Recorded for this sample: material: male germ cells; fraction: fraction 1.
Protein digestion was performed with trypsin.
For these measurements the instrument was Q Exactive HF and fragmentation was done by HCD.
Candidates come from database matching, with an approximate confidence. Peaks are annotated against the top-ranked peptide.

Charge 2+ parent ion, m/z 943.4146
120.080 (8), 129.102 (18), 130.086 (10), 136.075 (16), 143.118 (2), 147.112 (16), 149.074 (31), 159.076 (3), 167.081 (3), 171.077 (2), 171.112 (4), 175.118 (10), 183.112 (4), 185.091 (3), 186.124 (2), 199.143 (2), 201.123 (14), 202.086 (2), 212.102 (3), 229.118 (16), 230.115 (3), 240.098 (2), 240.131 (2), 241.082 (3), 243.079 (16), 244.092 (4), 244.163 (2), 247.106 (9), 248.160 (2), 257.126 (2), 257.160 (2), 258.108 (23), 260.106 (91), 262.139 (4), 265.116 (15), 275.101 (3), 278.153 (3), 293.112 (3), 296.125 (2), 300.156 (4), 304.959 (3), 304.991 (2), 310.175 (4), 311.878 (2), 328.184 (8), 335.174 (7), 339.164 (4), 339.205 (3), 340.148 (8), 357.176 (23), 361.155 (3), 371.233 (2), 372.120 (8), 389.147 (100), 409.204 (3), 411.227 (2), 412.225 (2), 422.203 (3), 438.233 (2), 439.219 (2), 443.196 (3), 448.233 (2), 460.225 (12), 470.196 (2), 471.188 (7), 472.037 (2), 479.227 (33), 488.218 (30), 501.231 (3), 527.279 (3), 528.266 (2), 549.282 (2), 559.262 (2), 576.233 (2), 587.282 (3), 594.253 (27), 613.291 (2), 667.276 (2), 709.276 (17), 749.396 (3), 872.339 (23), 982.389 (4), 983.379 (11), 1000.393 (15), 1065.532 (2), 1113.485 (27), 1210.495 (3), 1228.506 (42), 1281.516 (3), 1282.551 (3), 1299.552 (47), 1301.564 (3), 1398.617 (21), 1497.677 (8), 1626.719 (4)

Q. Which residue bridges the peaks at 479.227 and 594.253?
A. The gap comes to 115.026. The residue that fits is aspartate (D), residue mass 115.027.

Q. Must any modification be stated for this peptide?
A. Yes, the peptide carries deamidation on N7.

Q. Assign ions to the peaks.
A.
147.112 y(1) +K
278.153 y(2) +M
335.174 y(3) +G
422.203 y(4) +S
479.227 y(5) +G
594.253 y(6) +D
709.276 y(7) +D
872.339 y(8) +Y
1000.393 y(9) +Q
1113.485 y(10) +L
1228.506 y(11) +N[Deamidated]
1299.552 y(12) +A
1398.617 y(13) +V
1497.677 y(14) +V
1626.719 y(15) +E
260.106 b(2) +MQ
389.147 b(3) +E
488.218 b(4) +V
587.282 b(5) +V
129.102 y(1)-H2O
130.086 y(1)-NH3
576.233 y(6)-H2O
982.389 y(9)-H2O
983.379 y(9)-NH3
1210.495 y(11)-H2O
1281.516 y(12)-H2O
243.079 b(2)-NH3
372.120 b(3)-NH3
471.188 b(4)-NH3
361.155 a(3)
143.118 int. VA-CO
171.112 int. VA
199.143 int. VV
201.123 int. EV-CO
229.118 int. EV
240.098 int. QE-H2O
258.108 int. QE
300.156 int. AN[Deamidated]L
310.175 int. EVV-H2O
328.184 int. EVV
339.164 int. QEV-H2O
357.176 int. QEV
136.075 immonium Y

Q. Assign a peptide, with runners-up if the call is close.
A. MQEVVAN[Deamidated]LQYDDGSGMK
Reliability: 99%

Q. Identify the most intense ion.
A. m/z: 389.147 | Ion: b(3) | Description: the first 3 residues (MQE), charge 1+